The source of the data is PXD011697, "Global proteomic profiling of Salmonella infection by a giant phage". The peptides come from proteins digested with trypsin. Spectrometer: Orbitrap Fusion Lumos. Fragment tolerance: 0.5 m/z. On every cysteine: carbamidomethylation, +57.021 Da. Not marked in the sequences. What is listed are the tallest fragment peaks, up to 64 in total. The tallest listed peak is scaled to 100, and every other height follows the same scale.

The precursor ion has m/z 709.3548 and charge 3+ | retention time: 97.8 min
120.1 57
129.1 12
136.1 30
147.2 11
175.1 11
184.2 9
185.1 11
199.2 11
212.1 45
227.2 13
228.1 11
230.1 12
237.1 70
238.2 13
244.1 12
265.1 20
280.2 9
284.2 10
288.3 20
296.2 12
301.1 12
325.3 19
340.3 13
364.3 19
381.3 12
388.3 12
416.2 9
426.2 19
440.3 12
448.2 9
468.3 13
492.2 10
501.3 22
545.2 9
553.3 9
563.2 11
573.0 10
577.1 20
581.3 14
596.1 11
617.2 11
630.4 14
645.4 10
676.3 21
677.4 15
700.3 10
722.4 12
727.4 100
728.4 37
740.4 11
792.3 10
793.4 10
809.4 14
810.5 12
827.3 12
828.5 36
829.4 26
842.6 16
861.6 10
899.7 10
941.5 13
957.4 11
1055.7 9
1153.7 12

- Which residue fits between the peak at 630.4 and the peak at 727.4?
  The gap amounts to 97.0; the matching residue is proline (P) at residue mass 97.1.

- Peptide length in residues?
  It has 19 residues.

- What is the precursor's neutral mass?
  Applying (m/z − 1.00728) × 3 yields 2125.043 Da.

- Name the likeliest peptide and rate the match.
    TYFDNDAFPNLTPELGALK (confidence 99%)

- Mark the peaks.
  120.1 → Imm-F
129.1 → y1-H2O
136.1 → Imm-Y
147.2 → y1
237.1 → a2
265.1 → b2
364.3 → y7^2
388.3 → y4
501.3 → y5
577.1 → y11^2
630.4 → y6
700.3 → b12^2
727.4 → y7
728.4 → y7 M+1
827.3 → b7
828.5 → y8
941.5 → y9
1055.7 → y10

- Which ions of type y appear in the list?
  y1, y4, y5, y6, y7, y8, y9, y10 and y11.

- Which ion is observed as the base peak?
  That's y7 at m/z 727.4, in other words the last 7 residues (PELGALK), charge 1+.